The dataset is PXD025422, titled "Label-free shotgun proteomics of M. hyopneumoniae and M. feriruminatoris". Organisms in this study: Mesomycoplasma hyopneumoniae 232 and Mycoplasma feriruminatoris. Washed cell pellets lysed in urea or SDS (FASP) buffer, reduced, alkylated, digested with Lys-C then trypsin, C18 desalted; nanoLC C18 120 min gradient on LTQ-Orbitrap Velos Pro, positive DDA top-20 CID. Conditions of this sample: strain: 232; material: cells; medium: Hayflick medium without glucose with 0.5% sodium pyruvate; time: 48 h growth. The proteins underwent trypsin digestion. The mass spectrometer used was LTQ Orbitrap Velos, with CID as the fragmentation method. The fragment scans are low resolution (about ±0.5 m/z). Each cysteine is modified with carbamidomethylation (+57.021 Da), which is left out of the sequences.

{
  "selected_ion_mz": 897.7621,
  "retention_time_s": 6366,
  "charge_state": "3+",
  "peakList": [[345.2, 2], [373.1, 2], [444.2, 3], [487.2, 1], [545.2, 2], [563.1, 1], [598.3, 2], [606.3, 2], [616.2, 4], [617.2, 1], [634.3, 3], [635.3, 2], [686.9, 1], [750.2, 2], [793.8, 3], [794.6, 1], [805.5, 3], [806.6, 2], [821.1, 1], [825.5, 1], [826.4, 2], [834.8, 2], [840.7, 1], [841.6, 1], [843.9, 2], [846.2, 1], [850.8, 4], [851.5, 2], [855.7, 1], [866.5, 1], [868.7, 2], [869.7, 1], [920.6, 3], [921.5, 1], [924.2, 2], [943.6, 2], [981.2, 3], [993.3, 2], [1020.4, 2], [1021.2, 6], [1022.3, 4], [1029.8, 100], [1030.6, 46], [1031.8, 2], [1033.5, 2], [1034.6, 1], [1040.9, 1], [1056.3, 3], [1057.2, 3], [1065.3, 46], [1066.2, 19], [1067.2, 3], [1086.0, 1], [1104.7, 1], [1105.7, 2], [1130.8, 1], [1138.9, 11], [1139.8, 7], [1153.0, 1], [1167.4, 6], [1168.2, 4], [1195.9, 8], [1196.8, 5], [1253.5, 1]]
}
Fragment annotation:
- 805.5: y7
- 920.6: y8
- 1033.5: y9
- 793.8: y14^2
- 850.8: y15^2
- 924.2: y16^2
- 981.2: y17^2
- 1029.8: y18^2
- 1065.3: y19^2
- 1138.9: y20^2
- 1167.4: y21^2
- 1195.9: y22^2
- 634.3: b7
- 616.2: b7-H2O
- 617.2: b7-H2O isotope
- 806.6: y7 isotope
- 921.5: y8 isotope
- 1034.6: y9 isotope
Sequence: GDEGGFAPNFNSHEQALDFLVDAIK, 99%
Modified residues: none
Formula: C120H175N31O40
Precursor error: +1.2 ppm
Intensity explained: 56%
Bond coverage: 12 of 24
Source protein: Enolase (eno, Q601S2)
Specificity: one end was not made by the enzyme
Residues whose order the peaks leave open: G1-E3, S12-A16, F19-K25